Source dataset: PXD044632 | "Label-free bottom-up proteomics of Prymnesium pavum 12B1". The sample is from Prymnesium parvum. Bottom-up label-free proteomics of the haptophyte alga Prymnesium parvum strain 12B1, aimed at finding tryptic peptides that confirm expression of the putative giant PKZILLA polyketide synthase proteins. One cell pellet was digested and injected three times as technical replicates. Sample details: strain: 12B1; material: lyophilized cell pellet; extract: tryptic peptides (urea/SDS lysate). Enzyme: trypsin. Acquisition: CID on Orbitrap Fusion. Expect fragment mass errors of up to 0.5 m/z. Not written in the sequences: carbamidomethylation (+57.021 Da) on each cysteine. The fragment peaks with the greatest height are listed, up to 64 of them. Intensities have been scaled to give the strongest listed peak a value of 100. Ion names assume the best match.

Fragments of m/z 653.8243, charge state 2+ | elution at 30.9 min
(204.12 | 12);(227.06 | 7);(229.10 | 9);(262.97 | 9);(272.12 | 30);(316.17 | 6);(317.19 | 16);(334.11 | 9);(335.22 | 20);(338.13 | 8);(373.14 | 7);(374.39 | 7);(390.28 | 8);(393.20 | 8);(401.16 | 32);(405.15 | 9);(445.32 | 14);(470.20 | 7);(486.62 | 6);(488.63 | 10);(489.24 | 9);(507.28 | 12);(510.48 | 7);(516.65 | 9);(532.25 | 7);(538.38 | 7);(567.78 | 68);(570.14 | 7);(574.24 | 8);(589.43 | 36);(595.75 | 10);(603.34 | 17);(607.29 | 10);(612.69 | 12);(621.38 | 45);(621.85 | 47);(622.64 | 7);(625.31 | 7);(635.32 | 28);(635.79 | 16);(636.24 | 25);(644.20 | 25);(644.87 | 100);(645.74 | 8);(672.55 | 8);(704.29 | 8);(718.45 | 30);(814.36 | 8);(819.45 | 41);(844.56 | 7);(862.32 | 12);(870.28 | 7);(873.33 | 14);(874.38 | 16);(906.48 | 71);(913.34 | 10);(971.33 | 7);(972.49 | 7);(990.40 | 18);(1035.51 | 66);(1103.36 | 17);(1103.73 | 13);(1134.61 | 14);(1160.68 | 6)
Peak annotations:
ion	m/z
y2	204.12
b3	272.12
y3	317.19
a4	373.14
b4	401.16
y4	445.32
b5-18	470.20
y11^2+	567.78
b6	589.43
y6	603.34
parent-18^2+	644.87
b7	704.29
y7	718.45
y8	819.45
b9-18	844.56
b9	862.32
y9	906.48
b10	990.40
y10	1035.51
b11	1103.36
y11	1134.61
b12	1160.68
Likeliest peptide: TAVESTDSAQLGK [99%]
Modified residues: none
Theoretical neutral mass: 1305.6412 Da
Intensity explained: 55%
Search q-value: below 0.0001
Neutral mass: 1305.634 Da
Stretches of unproven order: T1-A2, S8-A9